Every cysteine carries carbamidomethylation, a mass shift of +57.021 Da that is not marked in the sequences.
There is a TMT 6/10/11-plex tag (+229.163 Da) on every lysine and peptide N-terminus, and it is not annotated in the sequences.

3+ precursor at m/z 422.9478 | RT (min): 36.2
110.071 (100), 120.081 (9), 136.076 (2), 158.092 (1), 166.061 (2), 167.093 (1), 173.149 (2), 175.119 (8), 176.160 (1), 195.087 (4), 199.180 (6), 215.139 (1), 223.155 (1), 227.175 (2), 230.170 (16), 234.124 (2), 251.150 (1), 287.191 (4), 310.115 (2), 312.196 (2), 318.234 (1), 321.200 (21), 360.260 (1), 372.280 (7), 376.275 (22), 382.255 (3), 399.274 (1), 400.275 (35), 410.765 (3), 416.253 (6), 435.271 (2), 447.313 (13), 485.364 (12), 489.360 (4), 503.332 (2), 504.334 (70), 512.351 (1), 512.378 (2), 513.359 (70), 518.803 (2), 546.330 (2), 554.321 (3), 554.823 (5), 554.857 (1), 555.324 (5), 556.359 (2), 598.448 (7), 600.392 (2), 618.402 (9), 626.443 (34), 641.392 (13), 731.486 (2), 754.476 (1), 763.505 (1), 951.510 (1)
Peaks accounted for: 376.275 y1 | 447.313 y2 | 504.334 y3 | 641.392 y4 | 321.200 y4++ | 754.476 y5 | 287.191 b1 | 400.275 b2 | 513.359 b3 | 626.443 b4 | 763.505 b5 | 382.255 b5++ | 410.765 b6++ | 372.280 a2 | 485.364 a3 | 598.448 a4 | 167.093 HG-CO internal | 195.087 HG internal | 199.180 LI-CO internal | 223.155 IH-CO internal | 227.175 LI internal | 251.150 IH internal | 110.071 imm(H) | 230.170 whole tag
Sequence: GLIIHGAK (confidence 0.99)
Mods: only the fixed ones
Molecular formula: C53[13C]8H105N13[15N]2O13
Bonds covered: 7 of 7
Protein: Ethylmalonyl-CoA decarboxylase (Echdc1, Q9D9V3)
Location: 116-123
Organism: Mus musculus

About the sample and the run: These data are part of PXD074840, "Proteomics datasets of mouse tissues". The sample was prepared from Mus musculus. The sample: strain: C57BL/6N; sex: male and female mixed in TMT set. Proteolysis was carried out with trypsin. Instrument: Orbitrap Exploris 240 (fragmentation by HCD).